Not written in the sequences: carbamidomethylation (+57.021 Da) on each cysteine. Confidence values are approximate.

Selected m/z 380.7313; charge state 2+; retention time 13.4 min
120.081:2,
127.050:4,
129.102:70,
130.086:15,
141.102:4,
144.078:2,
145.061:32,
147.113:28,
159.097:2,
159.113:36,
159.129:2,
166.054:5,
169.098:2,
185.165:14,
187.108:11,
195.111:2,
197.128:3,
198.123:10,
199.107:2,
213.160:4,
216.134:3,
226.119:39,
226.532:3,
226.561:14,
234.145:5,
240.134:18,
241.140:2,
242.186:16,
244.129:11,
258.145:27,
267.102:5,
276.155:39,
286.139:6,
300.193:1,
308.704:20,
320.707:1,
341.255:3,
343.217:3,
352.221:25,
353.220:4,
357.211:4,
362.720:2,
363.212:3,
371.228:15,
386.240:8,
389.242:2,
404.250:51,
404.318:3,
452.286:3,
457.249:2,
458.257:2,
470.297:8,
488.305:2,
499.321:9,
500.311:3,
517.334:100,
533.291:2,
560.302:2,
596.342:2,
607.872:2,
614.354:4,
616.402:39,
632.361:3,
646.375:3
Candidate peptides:
1. GSVIKEK, 99%
Modified residues: none | Formula: C33H61N9O11 | Error: -1.3 ppm | From protein: Phosphate propanoyltransferase (Ferpe_1605, H9UDS1) | Position in protein: 111-117 | Taxon: Fervidobacterium pennivorans
Matched peaks:
mz,ion
127.050,b2-H2O
129.102,y1-H2O
130.086,y1-NH3
145.061,b2
147.113,y1
159.113,internal SV-CO
169.098,internal SV-H2O
185.165,internal VI-CO
187.108,internal SV
213.160,internal VI
216.134,a3
226.119,b3-H2O
242.186,internal IK
244.129,b3
258.145,y2-H2O
276.155,y2
300.193,y5-NH3^2
308.704,y5^2
341.255,internal VIK
343.217,y6-H2O^2
352.221,y6^2
353.220,internal IKE-H2O
357.211,b4
371.228,internal IKE
386.240,y3-H2O
404.250,y3
470.297,internal VIKE
499.321,y4-H2O
500.311,y4-NH3
517.334,y4
596.342,b6-H2O
614.354,b6
616.402,y5

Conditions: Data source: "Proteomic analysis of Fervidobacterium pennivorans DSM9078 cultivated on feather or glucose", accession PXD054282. Taxonomy: Fervidobacterium pennivorans DSM 9078. Sample conditions: strain: DSM 9078; genome: CP003260. The proteins were cleaved with trypsin. Instrument | Orbitrap Exploris 480.